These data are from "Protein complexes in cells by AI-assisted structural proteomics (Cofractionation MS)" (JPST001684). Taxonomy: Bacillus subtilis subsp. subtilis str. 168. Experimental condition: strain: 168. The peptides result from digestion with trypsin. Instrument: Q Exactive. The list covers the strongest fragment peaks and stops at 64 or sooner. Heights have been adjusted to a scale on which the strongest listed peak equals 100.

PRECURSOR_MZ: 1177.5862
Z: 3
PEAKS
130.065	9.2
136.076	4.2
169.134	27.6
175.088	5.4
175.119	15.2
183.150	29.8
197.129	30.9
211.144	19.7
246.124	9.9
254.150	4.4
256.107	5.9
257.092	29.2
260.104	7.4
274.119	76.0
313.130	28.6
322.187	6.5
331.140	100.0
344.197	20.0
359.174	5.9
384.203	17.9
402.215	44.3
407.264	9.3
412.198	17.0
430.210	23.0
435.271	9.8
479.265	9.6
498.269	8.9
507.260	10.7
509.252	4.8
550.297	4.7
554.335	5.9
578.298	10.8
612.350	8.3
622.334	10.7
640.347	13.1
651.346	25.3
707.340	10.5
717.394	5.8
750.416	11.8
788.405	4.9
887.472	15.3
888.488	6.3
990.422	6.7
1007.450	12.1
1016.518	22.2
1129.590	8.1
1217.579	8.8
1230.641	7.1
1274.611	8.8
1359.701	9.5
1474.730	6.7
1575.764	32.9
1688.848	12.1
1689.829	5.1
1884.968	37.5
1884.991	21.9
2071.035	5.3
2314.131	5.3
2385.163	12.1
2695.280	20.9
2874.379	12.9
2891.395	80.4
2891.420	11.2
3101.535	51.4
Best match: AW(ox)GVPIPVFYAENGEPVITDETIEHVSELFR
ID confidence: moderate, 75%
Alternatives: something unlisted (very low, 25%)
Peak annotations:
- imm. Y, 136.076
- int. VP-CO, 169.134
- y1+, 175.119
- int. PI-CO, 183.150
- int. VP, 197.129
- int. PI, 211.144
- a2+, 246.124
- int. GVP, 254.150
- b2-H2O+, 256.107
- int. W(ox)G, 260.104
- b2+, 274.119
- b3-H2O+, 313.130
- y2+, 322.187
- b3+, 331.140
- int. PVF, 344.197
- int. W(ox)GV, 359.174
- a4+, 402.215
- int. VPIP, 407.264
- b4-H2O+, 412.198
- b4+, 430.210
- y3+, 435.271
- int. IEHV, 479.265
- int. PVFY, 507.260
- b5-H2O+, 509.252
- int. PIPVF, 554.335
- int. PVFYA, 578.298
- a6+, 612.350
- b6-H2O+, 622.334
- b6+, 640.347
- y5+, 651.346
- int. PVFYAE, 707.340
- int. PIPVFY, 717.394
- y6+, 750.416
- y7+, 887.472
- y8+, 1016.518
- y9+, 1129.590
- y10+, 1230.641
- y22++, 1274.611
- y11+, 1359.701
- y12+, 1474.730
- y13+, 1575.764
- y14+, 1688.848
- y16+, 1884.968
- y18+, 2071.035
- y20+, 2314.131
- y21+, 2385.163
- y23+, 2695.280
- y25-NH3+, 2874.379
- y25+, 2891.420
- y27+, 3101.535